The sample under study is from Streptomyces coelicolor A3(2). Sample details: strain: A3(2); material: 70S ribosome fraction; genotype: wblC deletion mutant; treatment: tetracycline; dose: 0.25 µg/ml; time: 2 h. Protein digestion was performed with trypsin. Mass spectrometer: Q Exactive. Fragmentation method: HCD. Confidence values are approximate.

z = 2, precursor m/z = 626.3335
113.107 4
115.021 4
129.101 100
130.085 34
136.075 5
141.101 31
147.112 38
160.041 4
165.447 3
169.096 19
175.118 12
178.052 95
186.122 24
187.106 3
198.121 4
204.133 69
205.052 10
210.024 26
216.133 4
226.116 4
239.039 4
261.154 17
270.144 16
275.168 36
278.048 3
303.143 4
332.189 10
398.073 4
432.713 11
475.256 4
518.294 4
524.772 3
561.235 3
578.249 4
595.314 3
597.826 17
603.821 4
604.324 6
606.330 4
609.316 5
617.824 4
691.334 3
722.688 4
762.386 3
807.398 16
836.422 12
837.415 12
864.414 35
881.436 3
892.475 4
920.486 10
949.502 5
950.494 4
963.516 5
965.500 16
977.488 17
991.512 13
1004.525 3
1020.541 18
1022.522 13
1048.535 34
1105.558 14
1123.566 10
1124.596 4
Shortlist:
- [+57.0215]-TKYREEIAGK, 0.60
- TK[+57.0215]YREEIAGK, 0.10
- none of these, 0.30
The peaks do not settle the modification site.
Measured neutral mass: 1250.652 Da
Peak labels for the first candidate:
147.11: y1
204.13: y2
275.17: y3
965.50: y8
606.33: b4
864.41: b6
432.71: b6(2+)
977.49: b7
1048.54: b8
524.77: b8(2+)
1105.56: b9
129.10: y1-18
130.09: y1-17
186.12: y2-18
187.11: y2-17
270.14: b2-17
836.42: a6
949.50: a7
1020.54: a8
617.82: p-17(2+)
578.25: int(YREE)
136.08: immonium Y